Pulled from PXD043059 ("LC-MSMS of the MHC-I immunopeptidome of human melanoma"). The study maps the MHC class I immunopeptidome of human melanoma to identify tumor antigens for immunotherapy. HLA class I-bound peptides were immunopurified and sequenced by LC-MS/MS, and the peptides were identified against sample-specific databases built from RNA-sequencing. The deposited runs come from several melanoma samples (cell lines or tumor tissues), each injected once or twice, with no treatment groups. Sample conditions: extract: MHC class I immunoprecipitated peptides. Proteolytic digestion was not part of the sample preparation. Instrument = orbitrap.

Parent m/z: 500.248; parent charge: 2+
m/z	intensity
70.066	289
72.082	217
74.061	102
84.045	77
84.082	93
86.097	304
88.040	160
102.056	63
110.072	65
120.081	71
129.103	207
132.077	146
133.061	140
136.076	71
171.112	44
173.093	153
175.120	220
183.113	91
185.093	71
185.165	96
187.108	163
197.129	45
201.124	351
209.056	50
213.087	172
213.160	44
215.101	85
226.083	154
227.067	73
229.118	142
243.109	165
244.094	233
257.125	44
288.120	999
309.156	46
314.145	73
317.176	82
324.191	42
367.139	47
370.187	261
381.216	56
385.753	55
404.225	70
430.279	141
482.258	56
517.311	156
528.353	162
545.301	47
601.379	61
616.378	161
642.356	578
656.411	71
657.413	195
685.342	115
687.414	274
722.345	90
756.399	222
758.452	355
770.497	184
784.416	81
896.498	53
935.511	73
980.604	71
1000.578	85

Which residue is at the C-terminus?
It is arginine (R).

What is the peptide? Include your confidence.
DQNPDAALR
Reliability: 99%

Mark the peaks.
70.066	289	P immonium
72.082	217	unassigned
74.061	102	unassigned
84.045	77	Q-NH3 immonium
84.082	93	unassigned
86.097	304	L/I immonium
88.040	160	a1
102.056	63	unassigned
110.072	65	unassigned
120.081	71	unassigned
129.103	207	unassigned
132.077	146	unassigned
133.061	140	unassigned
136.076	71	unassigned
171.112	44	unassigned
173.093	153	unassigned
175.120	220	y1
183.113	91	unassigned
185.093	71	unassigned
185.165	96	unassigned
187.108	163	unassigned
197.129	45	unassigned
201.124	351	unassigned
209.056	50	unassigned
213.087	172	unassigned
213.160	44	unassigned
215.101	85	unassigned
226.083	154	b2-H2O
227.067	73	b2-NH3
229.118	142	unassigned
243.109	165	unassigned
244.094	233	b2
257.125	44	unassigned
288.120	999	unassigned
309.156	46	unassigned
314.145	73	unassigned
317.176	82	unassigned
324.191	42	unassigned
367.139	47	unassigned
370.187	261	y7-NH3^2+
381.216	56	unassigned
385.753	55	unassigned
404.225	70	unassigned
430.279	141	y4
482.258	56	unassigned
517.311	156	unassigned
528.353	162	unassigned
545.301	47	y5
601.379	61	unassigned
616.378	161	unassigned
642.356	578	y6
656.411	71	unassigned
657.413	195	unassigned
685.342	115	unassigned
687.414	274	unassigned
722.345	90	unassigned
756.399	222	y7
758.452	355	unassigned
770.497	184	unassigned
784.416	81	unassigned
896.498	53	unassigned
935.511	73	unassigned
980.604	71	unassigned
1000.578	85	unassigned

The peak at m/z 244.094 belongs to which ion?
That's b2 at m/z 244.094, in other words the first 2 residues (DQ), charge 1+.